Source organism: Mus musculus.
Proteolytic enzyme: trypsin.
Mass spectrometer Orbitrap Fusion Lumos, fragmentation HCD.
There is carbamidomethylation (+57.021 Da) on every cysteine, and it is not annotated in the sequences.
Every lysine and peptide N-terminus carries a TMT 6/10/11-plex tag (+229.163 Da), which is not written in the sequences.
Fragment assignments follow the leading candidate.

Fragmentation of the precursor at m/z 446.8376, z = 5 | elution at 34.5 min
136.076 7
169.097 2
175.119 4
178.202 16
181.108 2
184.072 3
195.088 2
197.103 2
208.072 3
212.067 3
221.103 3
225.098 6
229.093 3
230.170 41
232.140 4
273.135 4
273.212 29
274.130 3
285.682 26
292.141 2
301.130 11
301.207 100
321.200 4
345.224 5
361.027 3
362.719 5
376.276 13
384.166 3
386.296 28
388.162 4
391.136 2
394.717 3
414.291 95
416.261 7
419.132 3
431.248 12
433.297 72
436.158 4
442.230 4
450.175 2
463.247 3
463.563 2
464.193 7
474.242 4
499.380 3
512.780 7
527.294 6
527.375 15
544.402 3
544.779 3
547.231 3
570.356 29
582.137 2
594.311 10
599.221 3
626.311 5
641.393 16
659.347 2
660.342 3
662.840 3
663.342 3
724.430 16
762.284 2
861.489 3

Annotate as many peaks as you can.
376.28: y1
433.30: y2
570.36: y3
285.68: y3 2+
641.39: y4
321.20: y4 2+
394.72: y5 2+
463.25: y6 2+
544.78: y7 2+
626.31: y8 2+
463.56: y9 3+
301.21: b1
414.29: b2
527.38: b3
724.43: y5-CH4SO
362.72: y5-CH4SO 2+
861.49: y6-CH4SO
431.25: y6-CH4SO 2+
512.78: y7-CH4SO 2+
594.31: y8-CH4SO 2+
273.21: a1
386.30: a2
499.38: a3
195.09: internal HG
197.10: internal SH-CO
225.10: internal SH
229.09: internal NN
273.14: internal HY-CO
301.13: internal HY
388.16: internal SHY
464.19: internal HYY
136.08: immonium Y
230.17: whole tag

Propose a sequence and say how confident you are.
ALLNNSHYYHM(+15.99)AHGK, firm, 99%

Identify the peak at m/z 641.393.
It is y4 at m/z 641.393: the last 4 residues (AHGK), charge 1+.

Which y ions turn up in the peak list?
y1, y2, y3, y4, y5, y6, y7, y8 and y9.